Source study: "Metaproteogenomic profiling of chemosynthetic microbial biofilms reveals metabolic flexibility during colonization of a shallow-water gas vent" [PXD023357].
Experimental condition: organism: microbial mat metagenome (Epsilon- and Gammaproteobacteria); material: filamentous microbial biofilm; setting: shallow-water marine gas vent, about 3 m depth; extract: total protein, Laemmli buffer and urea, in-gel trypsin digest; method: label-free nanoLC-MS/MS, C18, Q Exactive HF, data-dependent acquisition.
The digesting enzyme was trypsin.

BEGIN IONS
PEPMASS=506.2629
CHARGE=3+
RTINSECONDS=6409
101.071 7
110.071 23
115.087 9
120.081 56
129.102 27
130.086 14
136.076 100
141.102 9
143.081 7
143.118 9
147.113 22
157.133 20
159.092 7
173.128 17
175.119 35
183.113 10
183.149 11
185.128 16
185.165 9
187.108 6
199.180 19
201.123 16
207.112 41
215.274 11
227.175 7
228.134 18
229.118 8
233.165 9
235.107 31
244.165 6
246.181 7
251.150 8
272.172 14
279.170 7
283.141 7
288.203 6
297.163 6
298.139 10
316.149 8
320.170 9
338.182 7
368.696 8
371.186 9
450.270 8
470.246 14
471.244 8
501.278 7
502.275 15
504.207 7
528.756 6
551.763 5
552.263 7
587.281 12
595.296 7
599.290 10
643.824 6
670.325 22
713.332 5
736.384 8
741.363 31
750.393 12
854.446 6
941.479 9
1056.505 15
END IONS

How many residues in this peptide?
Number of residues: 14.

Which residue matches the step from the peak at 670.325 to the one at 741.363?
Difference 71.038, in line with alanine (A) (residue mass 71.037).

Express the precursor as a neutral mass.
Neutral mass = 3 × (m/z − 1.00728) = 1515.767 Da.

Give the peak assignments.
{"y1 +R": 175.119, "y4 +HSA": 470.246, "y5 +E": 599.290, "y6 +A": 670.325, "y7 +A": 741.363, "y7(2+)": 371.186, "y8 +L": 854.446, "y9 +S": 941.479, "y9(2+)": 471.244, "y10 +D": 1056.505, "y10(2+)": 528.756, "b2 +YA": 235.107, "a2": 207.112, "LDS-H2O internal": 298.139, "LDS internal": 316.149, "H immonium": 110.071, "Y immonium": 136.076}

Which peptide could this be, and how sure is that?
YALLDSLAAEHSAR [95%]

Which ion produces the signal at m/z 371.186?
That's y7(2+) at m/z 371.186, in other words the last 7 residues (AAEHSAR), charge 2+.

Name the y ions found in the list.
y1, y4, y5, y6, y7, y8, y9 and y10.

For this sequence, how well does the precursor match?
Using the theoretical m/z of 506.2633, one obtains an error of -0.8 ppm.